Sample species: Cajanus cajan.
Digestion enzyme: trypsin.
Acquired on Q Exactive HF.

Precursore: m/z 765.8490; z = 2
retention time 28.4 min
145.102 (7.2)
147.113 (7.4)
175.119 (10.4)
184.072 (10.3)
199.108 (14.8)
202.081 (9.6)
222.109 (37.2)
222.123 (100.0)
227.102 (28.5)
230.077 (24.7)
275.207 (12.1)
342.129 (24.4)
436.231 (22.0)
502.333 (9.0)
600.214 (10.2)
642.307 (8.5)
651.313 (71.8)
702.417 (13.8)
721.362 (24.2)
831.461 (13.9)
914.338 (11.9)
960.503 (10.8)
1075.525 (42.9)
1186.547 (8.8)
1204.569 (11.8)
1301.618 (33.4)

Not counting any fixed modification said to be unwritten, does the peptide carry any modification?
None.

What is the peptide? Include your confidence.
{"NDPEDEEAENIKK": 0.99}

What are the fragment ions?
147.113	y1
199.108	int PE-CO
202.081	a2
227.102	int PE
230.077	b2
275.207	y2
342.129	int DPE
502.333	y4
600.214	int PEDEE
642.307	y11-H2O++
651.313	y11++
702.417	y6
831.461	y7
960.503	y8
1075.525	y9
1186.547	y10-H2O
1204.569	y10
1301.618	y11

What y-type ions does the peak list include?
y1, y2, y4, y6, y7, y8, y9, y10 and y11.

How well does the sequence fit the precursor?
The calculated m/z comes out at 765.8495, for an error of -0.7 ppm.

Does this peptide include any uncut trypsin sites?
1, C-terminal to K12.

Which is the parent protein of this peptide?
Tripeptidyl-peptidase 2 (KK1_016535, A0A151T4Q0), residues 1166 to 1178.